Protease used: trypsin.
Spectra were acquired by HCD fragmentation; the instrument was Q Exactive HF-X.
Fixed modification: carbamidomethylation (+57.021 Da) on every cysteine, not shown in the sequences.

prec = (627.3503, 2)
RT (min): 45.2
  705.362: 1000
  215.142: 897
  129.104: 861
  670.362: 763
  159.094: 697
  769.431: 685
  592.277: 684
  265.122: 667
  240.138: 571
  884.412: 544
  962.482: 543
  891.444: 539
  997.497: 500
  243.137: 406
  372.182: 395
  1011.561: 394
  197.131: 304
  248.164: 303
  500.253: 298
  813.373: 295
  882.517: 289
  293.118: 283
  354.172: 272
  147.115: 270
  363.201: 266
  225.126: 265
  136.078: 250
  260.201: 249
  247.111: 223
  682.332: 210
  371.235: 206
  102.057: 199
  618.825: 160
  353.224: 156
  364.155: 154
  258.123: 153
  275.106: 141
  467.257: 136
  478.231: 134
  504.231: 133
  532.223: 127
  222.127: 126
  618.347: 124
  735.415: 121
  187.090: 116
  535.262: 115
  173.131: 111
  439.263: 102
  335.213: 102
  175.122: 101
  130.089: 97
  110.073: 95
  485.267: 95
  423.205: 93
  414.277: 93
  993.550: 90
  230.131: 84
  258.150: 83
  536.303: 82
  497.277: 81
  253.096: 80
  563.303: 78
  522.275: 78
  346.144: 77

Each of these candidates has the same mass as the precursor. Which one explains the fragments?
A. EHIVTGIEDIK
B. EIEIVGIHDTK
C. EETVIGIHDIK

(B)
Matched b and y ion counts: 2 for A, 10 for B and 2 for C.

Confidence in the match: very strong
Peak assignments:
102.06 a1
110.07 imm(H)
129.10 y1-H2O
130.09 y1-NH3
147.12 y1
215.14 a2
225.13 b2-H2O
243.14 b2
248.16 y2
354.17 b3-H2O
372.18 b3
423.21 int(GIHD)
467.26 b4-H2O
485.27 b4
497.28 y9-H2O 2+
500.25 y4
618.35 p-H2O 2+
670.36 y6
769.43 y7
882.52 y8
993.55 y9-H2O
1011.56 y9